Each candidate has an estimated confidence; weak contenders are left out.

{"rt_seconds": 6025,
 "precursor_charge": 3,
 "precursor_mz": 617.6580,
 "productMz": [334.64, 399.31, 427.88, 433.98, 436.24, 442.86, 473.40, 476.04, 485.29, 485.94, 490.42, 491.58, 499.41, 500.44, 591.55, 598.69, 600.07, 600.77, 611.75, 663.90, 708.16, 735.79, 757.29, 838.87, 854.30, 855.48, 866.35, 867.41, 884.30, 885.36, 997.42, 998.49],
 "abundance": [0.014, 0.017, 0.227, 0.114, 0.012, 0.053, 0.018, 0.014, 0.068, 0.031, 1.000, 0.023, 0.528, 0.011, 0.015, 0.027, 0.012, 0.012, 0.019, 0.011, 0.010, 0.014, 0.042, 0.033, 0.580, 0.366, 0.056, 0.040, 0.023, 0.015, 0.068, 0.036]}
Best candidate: (tmt)-NNPIESIPSYAFNR
Confidence: fairly high, 90%
PTMs: a TMT 6/10/11-plex tag on the N-terminus
Chemical formula: C80[13C]4H128N21[15N]O25
Precursor error: -0.2 ppm
Share of listed intensity explained: 88%
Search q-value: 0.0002
Matched peaks:
ion	m/z
y7^2+	427.88
b6-H2O^2+	433.98
b7-H2O^2+	490.42
b7^2+	499.41
y6	757.29
b13^2+	838.87
y7	854.30
y7 13C	855.48
b6-H2O	866.35
b6	884.30
b6 13C	885.36
b7	997.42
b7 13C	998.49

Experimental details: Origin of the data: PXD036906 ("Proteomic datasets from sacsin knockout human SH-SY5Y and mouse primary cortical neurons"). Sample source (organism): Mus musculus. The protease here was trypsin. The experiment used CID for fragmentation. The fragment scans are low resolution (about ±0.5 m/z).